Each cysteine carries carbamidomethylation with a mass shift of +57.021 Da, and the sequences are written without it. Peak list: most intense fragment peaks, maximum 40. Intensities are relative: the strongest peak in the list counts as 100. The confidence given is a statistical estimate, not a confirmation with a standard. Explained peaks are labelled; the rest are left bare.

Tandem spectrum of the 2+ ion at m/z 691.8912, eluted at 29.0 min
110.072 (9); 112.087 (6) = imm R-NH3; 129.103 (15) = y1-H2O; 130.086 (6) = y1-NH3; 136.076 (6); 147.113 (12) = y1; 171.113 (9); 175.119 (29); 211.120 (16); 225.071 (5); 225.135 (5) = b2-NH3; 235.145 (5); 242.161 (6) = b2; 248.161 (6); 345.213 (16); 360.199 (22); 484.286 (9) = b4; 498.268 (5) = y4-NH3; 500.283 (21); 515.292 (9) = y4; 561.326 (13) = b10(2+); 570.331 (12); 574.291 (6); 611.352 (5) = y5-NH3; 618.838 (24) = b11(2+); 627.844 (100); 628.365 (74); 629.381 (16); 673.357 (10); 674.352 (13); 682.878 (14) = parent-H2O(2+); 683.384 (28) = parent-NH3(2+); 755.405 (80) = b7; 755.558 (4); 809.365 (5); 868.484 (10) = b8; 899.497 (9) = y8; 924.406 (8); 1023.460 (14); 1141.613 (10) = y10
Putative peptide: AR[+14.0157]LEGVDLPRDK
Confidence in the match: probable
Precursor error: +0.1 ppm | Share of listed intensity explained: 40% | Bond coverage: 6 of 11 | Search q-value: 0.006 | Protein's organism: Streptomyces peucetius

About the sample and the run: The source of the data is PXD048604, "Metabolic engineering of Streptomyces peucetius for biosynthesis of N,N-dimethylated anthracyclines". organism=Streptomyces peucetius subsp. caesius. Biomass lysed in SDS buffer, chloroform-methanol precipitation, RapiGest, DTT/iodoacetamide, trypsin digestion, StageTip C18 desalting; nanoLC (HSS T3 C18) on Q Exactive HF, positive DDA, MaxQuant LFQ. Digested with trypsin. Spectra were recorded on Q Exactive HF using HCD fragmentation.